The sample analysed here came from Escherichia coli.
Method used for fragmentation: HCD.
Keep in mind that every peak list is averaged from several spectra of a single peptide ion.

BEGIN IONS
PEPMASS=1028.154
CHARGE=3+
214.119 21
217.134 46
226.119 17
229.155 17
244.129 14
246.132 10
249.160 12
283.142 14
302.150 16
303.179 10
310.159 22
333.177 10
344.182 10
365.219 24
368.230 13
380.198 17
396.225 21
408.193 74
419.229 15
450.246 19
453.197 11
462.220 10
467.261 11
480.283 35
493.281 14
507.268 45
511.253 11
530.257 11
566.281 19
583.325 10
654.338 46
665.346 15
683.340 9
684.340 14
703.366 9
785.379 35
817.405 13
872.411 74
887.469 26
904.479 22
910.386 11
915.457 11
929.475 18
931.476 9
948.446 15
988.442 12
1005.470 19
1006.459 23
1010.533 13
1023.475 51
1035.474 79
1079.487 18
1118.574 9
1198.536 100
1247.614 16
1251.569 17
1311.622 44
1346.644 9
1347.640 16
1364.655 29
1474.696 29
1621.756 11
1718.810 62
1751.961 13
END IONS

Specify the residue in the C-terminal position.
R = arginine.

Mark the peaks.
226.12 = b3-H2O; 244.13 = b3; 303.18 = y2; 408.19 = internal PFY; 450.25 = y3; 507.27 = y4; 654.34 = y5; 684.34 = internal PFYIY; 785.38 = y6; 872.41 = y7; 910.39 = b9; 1005.47 = b10-H2O; 1006.46 = b10-NH3; 1023.48 = b10; 1035.47 = y8; 1198.54 = y9; 1251.57 = b12; 1311.62 = y10; 1346.64 = b13-H2O; 1347.64 = b13-NH3; 1364.66 = b13; 1474.70 = y11; 1621.76 = y12; 1718.81 = y13

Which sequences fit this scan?
AATSYSTNNLPMIPFYIYYSMFGFQR [99%]

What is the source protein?
Pyruvate dehydrogenase E1 component (aceE, P0AFG8), residues 582 to 607.

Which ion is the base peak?
That's y9 at m/z 1198.536, in other words the last 9 residues (YYSMFGFQR), charge 1+.

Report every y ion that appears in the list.
y2, y3, y4, y5, y6, y7, y8, y9, y10, y11, y12 and y13.

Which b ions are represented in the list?
b3, b9, b10, b12 and b13.